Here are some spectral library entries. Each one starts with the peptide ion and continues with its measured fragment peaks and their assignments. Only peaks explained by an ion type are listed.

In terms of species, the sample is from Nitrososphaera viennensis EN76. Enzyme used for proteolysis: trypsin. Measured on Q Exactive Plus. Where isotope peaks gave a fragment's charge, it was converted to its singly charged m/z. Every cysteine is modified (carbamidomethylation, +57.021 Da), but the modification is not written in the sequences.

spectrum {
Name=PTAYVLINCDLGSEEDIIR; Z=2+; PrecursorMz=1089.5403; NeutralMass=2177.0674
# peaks
171.11 67 (a2)
175.12 89 (y1)
181.10 106 (b2-H2O)
199.11 76 (b2)
235.11 52 (internal-AY)
235.14 12 (internal-YV-CO)
252.13 230 (b3-H2O)
263.14 20 (internal-YV)
270.14 274 (b3)
288.20 33 (y2)
334.18 89 (internal-AYV)
336.16 15 (internal-TAY)
376.22 30 (internal-YVL)
401.29 124 (y3)
405.21 276 (a4)
415.20 22 (b4-H2O)
433.21 546 (b4)
447.26 56 (internal-AYVL)
504.28 160 (a5)
514.27 85 (b5-H2O)
516.31 40 (y4)
532.28 379 (b5)
617.37 116 (a6)
627.35 76 (b6-H2O)
645.36 496 (b6)
758.44 71 (b7)
774.40 44 (y6)
861.43 45 (y7)
872.50 11 (b8)
918.45 253 (y8)
1031.54 246 (y9)
1146.57 158 (y10)
1306.59 314 (y11)
1403.62 101 (y12-NH3)
1420.64 999 (y12)
1516.70 13 (b14-NH3)
1533.72 672 (b14)
1629.79 24 (y14-NH3)
1646.80 785 (y14)
1745.88 281 (y15)
1908.94 60 (y16)
}
Probability: 0.98

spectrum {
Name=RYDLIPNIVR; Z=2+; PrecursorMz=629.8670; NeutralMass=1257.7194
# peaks
112.09 16 (Imm-R-NH3)
157.11 35 (y1-H2O)
175.12 123 (y1)
257.16 12 (y2-NH3)
320.17 11 (b2)
418.17 10 (b3-NH3)
435.20 93 (b3)
548.28 11 (b4)
581.34 16 (y5-NH3)
598.37 33 (y5)
661.37 48 (b5)
824.53 95 (y7)
872.46 36 (b7)
939.56 26 (y8)
957.55 14 (a8)
985.55 15 (b8)
1056.62 18 (a9)
1084.61 33 (b9)
1102.63 24 (y9)
1258.73 999 (precursor)
}
Probability: 0.99